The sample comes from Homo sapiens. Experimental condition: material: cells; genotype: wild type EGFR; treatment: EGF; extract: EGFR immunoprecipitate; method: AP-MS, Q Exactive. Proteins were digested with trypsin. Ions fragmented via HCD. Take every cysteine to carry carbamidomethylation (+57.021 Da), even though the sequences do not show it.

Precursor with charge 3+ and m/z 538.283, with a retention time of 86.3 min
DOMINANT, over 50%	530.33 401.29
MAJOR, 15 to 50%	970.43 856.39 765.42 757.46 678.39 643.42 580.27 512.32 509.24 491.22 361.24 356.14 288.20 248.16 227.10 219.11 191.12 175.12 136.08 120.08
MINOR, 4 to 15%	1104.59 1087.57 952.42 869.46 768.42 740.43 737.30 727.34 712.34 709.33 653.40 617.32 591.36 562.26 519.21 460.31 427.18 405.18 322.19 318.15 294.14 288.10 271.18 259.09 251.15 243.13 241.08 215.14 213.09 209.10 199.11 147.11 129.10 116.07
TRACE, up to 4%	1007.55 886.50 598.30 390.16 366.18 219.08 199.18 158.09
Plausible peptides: {"[Acetyl]-TDLHAFENLEIIR": "very strong, 99%"}
Formula: C72H113N19O23
Monoisotopic mass: 1611.8257 Da
Matched intensity: 64%
Measured neutral mass: 1611.827 Da
Order not shown by the fragments: T1-D2, L3-H4
Explained peaks: y1 (175.12); y2 (288.20); y3 (401.29); y4 (530.33); y5 (643.42); y6 (757.46); y7 (886.50); b2 (259.09); b4 (509.24); b5 (580.27); b6 (727.34); b7 (856.39); b8 (970.43); y1-NH3 (158.09); y2-NH3 (271.18); y4-H2O (512.32); y6-NH3 (740.43); y9-NH3 (1087.57); b2-H2O (241.08); b4-H2O (491.22); b5-H2O (562.26); b6-H2O (709.33); b8-H2O (952.42); a1 (116.07); AF-CO internal (191.12); HA internal (209.10); LE-CO internal (215.14); AF internal (219.11); LE internal (243.13); LH internal (251.15); LHA internal (322.19); DLH internal (366.18); immonium F (120.08)